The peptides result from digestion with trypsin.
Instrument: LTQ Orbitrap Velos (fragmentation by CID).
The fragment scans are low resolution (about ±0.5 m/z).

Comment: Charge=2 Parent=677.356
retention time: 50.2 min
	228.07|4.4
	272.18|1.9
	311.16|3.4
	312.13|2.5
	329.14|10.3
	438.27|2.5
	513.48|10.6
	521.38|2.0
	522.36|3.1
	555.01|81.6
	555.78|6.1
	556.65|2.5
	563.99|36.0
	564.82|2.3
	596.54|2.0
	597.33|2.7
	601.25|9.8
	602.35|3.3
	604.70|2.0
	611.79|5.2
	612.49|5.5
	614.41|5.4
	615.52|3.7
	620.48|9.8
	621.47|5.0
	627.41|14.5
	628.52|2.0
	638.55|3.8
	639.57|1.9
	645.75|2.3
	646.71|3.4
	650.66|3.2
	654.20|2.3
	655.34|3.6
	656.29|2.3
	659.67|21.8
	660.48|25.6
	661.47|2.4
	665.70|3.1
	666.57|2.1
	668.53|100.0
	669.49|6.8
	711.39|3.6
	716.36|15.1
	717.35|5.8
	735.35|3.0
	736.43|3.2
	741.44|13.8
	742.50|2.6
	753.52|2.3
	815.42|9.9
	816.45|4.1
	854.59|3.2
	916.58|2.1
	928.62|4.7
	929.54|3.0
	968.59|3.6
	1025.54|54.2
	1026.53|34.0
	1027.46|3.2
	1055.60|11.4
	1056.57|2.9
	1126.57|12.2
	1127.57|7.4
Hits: {"LNTPLVDYYQK": 0.99}
Molecular formula: C63H96N14O19; Calculated monoisotopic mass: 1352.6976 Da; Intensity explained: 68%; Cleavages seen: 7 of 10; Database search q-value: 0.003
Identified fragments: 438.27: y(3) +YQK, 601.25: y(4) +Y, 716.36: y(5) +D, 815.42: y(6) +V, 928.62: y(7) +L, 1025.54: y(8) +P, 513.48: y(8)^2, 1126.57: y(9) +T, 563.99: y(9)^2, 228.07: b(2) +LN, 329.14: b(3) +T, 753.52: b(7), 916.58: b(8) +Y, 555.01: y(9)-H2O^2, 311.16: b(3)-H2O, 521.38: b(5)-H2O, 522.36: b(5)-NH3, 735.35: b(7)-H2O, 736.43: b(7)-NH3, 668.53: precursor-H2O^2, 602.35: y(4) iso1, 717.35: y(5) iso1, 816.45: y(6) iso1, 929.54: y(7) iso1, 1026.53: y(8) iso1, 1127.57: y(9) iso1